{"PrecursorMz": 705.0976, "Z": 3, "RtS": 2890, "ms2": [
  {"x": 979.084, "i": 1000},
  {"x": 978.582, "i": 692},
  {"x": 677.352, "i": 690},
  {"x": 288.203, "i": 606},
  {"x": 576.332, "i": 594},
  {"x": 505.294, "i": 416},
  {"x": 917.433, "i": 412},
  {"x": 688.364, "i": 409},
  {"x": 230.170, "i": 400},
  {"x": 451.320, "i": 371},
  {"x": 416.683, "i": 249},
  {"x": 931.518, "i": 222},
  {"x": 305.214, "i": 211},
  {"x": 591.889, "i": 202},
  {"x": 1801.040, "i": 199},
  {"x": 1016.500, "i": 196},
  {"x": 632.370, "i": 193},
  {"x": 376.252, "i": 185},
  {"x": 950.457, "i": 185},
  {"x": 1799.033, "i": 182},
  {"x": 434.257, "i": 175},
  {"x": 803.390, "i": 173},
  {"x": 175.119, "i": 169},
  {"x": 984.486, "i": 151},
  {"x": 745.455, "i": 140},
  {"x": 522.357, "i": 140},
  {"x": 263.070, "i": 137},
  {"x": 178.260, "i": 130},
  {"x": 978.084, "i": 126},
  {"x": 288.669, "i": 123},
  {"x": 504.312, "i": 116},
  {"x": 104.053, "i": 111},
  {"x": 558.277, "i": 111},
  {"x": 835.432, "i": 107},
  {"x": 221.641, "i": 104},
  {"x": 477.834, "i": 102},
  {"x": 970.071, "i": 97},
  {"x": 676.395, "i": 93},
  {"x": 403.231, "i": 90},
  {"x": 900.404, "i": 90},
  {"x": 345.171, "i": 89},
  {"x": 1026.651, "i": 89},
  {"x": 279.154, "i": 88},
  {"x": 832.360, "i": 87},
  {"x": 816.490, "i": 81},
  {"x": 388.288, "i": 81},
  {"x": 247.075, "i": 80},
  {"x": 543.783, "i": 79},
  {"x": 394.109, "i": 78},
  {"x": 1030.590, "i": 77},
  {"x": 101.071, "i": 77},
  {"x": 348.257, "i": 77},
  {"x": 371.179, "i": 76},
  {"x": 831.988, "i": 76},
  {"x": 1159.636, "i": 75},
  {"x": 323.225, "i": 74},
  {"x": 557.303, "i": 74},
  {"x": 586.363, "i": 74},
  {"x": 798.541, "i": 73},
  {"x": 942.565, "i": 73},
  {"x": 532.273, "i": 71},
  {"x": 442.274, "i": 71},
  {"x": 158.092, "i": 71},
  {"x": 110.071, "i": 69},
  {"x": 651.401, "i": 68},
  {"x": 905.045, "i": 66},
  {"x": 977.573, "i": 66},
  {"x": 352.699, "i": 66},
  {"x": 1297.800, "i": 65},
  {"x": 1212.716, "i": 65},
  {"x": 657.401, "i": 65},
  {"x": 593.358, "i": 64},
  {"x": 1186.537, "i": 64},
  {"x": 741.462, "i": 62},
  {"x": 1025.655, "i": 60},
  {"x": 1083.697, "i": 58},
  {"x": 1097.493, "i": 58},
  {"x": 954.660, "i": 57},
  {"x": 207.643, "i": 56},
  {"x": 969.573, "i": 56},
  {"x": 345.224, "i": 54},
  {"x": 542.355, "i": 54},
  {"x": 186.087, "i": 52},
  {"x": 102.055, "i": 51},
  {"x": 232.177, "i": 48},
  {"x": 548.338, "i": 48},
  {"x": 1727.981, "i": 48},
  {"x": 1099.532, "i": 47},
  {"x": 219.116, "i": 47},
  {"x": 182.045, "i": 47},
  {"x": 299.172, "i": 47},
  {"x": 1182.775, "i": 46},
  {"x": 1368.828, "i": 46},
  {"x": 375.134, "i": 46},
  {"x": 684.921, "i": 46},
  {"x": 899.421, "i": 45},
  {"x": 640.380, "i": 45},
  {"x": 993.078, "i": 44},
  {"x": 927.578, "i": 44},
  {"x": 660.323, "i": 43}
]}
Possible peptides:
1) [+304.2071]-AQQLADVEAK[+304.2071]K[+304.2071] (confidence 0.98)
Share of listed intensity explained: 19%
Backbone bonds with an ion: 9 of 10
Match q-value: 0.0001
From protein: Major vault protein (Mvp, Q9EQK5)
Position in protein: 784-794
Measured neutral mass: 2112.271 Da
Order not shown by the fragments: A9-K10
Assignments: 451.32 y1+, 954.66 y3+, 477.83 y3++, 1083.70 y4+, 542.36 y4++, 1182.78 y5+, 591.89 y5++, 1297.80 y6+, 1368.83 y7+, 684.92 y7++, 741.46 y8++, 376.25 b1+, 504.31 b2+, 632.37 b3+, 745.46 b4+, 816.49 b5+, 931.52 b6+, 1030.59 b7+, 1159.64 b8+, 831.99 b10++, 348.26 a1+, 101.07 Q immonium, 102.06 E immonium, 305.21 intact tag
Likely co-fragmented peptide: [+304.2071]-EAAQMDM[+15.9949]VNDGVEDLR [z=3] - 175.12 y1+, 288.20 y2+, 403.23 y3+, 505.29 b2+, 532.27 y4+, 576.33 b3+, 688.36 y6+, 803.39 y7+, 835.43 b5+, 917.43 y8+, 950.46 b6+, 1016.50 y9+, 1097.49 b7+

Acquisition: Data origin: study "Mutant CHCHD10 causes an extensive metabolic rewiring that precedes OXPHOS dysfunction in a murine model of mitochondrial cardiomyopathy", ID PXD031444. The sample material stems from Mus musculus. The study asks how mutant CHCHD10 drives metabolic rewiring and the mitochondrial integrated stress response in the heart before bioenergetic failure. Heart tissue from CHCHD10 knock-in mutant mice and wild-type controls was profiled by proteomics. Conditions of this sample: material: heart. Enzyme used for proteolysis: trypsin. Data were collected with HCD fragmentation on Orbitrap Fusion Lumos.